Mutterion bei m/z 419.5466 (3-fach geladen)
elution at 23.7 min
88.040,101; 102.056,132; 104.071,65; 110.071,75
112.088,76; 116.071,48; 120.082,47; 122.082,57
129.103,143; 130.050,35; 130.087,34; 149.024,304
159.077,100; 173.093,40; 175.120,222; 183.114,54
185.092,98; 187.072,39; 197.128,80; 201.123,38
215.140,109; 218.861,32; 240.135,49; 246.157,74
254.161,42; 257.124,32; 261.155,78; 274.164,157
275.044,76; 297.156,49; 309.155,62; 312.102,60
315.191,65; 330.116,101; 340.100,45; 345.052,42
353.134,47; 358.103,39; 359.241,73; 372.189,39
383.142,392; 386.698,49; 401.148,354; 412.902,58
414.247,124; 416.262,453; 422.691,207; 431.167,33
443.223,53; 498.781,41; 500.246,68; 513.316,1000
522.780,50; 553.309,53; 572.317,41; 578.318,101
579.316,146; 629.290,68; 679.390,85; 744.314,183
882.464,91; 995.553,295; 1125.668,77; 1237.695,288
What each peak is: 175.120 (y1+ +R) | 246.157 (y2+ +A) | 359.241 (y3+ +L) | 416.262 (y4+ +G) | 513.316 (y5+ +P) | 372.189 (b3+ +KEN) | 443.223 (b4+ +A) | 500.246 (b5+ +G) | 629.290 (b6+ +E) | 744.314 (b7+ +D) | 240.135 (b2-H2O+) | 88.040 (immonium D) | 102.056 (immonium E) | 112.088 (immonium R-NH3)
Peptide: KENAGEDPGLAR - secure
Modified residues: none
Chemical formula: C51H85N17O20
Calculated mass: 1255.6157 Da
Error: +1.8 ppm
Explained intensity: 35%
Cleavages seen: 9 of 11
Taxon: Homo sapiens
Order not shown by the fragments: K1-N3

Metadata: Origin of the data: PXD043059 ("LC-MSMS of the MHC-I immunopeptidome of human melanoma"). Sample organism: Homo sapiens. Sample details: extract: MHC class I immunoprecipitated peptides. Undigested sample; no protease applied. These spectra were measured on orbitrap.